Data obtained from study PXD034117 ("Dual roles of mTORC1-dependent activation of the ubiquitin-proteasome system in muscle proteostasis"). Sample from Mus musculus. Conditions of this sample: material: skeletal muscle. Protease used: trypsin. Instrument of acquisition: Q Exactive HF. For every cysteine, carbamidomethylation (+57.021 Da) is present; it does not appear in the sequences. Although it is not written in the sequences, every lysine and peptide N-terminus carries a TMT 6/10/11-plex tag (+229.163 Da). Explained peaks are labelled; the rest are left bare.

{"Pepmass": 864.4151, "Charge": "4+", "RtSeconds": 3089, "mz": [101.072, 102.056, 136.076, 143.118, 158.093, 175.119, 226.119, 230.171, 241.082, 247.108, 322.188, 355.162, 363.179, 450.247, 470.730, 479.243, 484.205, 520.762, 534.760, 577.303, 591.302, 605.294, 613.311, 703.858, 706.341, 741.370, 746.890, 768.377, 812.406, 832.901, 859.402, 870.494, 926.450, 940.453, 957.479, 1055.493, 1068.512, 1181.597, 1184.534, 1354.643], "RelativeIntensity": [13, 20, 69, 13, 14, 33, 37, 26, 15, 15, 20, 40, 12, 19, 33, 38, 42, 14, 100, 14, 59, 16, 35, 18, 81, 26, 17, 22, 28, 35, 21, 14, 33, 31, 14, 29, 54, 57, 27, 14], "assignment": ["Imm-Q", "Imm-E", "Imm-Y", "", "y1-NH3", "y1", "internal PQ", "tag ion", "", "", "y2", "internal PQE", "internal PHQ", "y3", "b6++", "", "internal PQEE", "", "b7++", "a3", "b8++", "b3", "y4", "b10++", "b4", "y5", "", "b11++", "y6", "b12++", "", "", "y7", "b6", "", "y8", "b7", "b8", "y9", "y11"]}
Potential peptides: {"CNTTPHQIPQEEYTATGLEENAQYQFR": "99%"}
Modifications: only the fixed ones | Monoisotopic mass: 3453.6098 Da | Precursor mass error: +6.2 ppm | Matched intensity: 87% | Backbone bonds with an ion: 18 of 26 | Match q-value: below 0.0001 | Observed mass: 3453.631 Da | Order not fixed by the main ion series: C1-T3, P5-H6, P9-Q10, Y13-T16, G17-L18